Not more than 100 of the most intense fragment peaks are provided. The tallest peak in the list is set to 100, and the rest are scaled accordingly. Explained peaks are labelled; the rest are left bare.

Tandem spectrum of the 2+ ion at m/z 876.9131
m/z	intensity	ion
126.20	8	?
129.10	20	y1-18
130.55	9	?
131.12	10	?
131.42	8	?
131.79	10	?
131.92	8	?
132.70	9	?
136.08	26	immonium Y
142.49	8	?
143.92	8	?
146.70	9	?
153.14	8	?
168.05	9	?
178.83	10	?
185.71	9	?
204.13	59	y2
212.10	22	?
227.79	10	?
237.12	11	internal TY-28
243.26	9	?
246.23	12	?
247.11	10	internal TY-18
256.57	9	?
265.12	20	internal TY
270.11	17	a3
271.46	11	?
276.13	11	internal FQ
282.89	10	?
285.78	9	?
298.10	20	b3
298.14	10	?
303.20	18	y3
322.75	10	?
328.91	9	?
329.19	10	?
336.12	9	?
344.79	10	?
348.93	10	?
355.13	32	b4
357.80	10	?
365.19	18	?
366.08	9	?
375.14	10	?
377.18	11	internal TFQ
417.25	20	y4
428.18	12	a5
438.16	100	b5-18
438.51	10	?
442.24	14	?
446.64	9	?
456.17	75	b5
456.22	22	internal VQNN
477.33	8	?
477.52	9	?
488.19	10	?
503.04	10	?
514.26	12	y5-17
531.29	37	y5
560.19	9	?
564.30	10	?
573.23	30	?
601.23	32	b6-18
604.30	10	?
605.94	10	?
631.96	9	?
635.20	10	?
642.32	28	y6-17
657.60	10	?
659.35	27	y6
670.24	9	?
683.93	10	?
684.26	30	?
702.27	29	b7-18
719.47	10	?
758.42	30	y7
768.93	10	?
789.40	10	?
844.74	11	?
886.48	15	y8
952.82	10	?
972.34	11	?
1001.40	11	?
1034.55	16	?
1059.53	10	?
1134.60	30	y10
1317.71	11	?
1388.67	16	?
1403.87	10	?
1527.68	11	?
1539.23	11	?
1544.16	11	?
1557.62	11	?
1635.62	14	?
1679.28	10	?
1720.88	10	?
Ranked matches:
- (-17.03)-QDAGTYTFQVQNNVGK, probability 99%
Formula: C76H113N21O27
Calculated monoisotopic mass: 1751.8115 Da
Explained intensity: 49%
Cleavages seen: 11 of 15
Protein: Titin (TTN, Q8WZ42)
Protein positions: 6696-6711
Observed mass: 1751.812 Da

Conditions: Organism(s): Homo sapiens. Sample conditions: clinical group: histologically normal; time: fetal; material: heart; extract: basic reversed-phase peptide fractionation; method: basic reversed-phase fractionation, LTQ Orbitrap Elite; fraction: 19. The digestion used trypsin. How were the ions fragmented? By HCD.